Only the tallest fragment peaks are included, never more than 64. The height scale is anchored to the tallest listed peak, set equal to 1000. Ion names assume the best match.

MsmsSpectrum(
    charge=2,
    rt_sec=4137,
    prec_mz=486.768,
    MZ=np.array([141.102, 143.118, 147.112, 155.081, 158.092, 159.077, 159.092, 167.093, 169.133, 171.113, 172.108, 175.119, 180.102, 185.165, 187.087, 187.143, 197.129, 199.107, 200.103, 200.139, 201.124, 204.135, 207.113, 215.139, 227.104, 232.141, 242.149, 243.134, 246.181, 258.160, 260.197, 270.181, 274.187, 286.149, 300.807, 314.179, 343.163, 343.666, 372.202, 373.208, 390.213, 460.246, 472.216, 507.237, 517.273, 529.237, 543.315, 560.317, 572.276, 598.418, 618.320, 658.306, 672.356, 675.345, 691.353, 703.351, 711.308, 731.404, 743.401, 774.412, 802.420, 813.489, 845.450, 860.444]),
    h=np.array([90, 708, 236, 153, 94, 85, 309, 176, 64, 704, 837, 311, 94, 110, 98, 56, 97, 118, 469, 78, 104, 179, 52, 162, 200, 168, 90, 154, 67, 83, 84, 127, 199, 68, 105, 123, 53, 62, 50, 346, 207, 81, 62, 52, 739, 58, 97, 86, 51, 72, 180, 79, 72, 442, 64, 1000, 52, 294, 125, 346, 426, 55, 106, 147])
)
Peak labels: y1 +R = 175.12, y2 +V = 274.19, y4 +GE = 460.25, y5 +G = 517.27, y6 +W = 703.35, y7 +V = 802.42, b2 +AV = 171.11, b3 +V = 270.18, y1-NH3 = 158.09, y6-NH3²⁺ = 343.67, a2 = 143.12, internal-GGEV = 343.16, immonium W = 159.09
Ranking:
#1 AVVWGGEVR (0.99)
Chemical formula: C44H69N13O12
Calculated monoisotopic mass: 971.5189 Da
Bonds covered: 6 of 8
Source protein: Acyl-CoA thioesterase 4 (Acot4, D3ZIQ1)
Position in protein: 451-459
Protein's organism: Rattus norvegicus
Measured neutral mass: 971.521 Da

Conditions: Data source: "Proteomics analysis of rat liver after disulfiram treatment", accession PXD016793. Taxonomy: Rattus norvegicus. Recorded for this sample: strain: Sprague-Dawley; material: liver; treatment: disulfiram; dose: 100 mg/kg body weight; medium: standard diet; time: 12 weeks. Proteins were digested with trypsin. Recorded with HCD fragmentation (instrument: Q Exactive).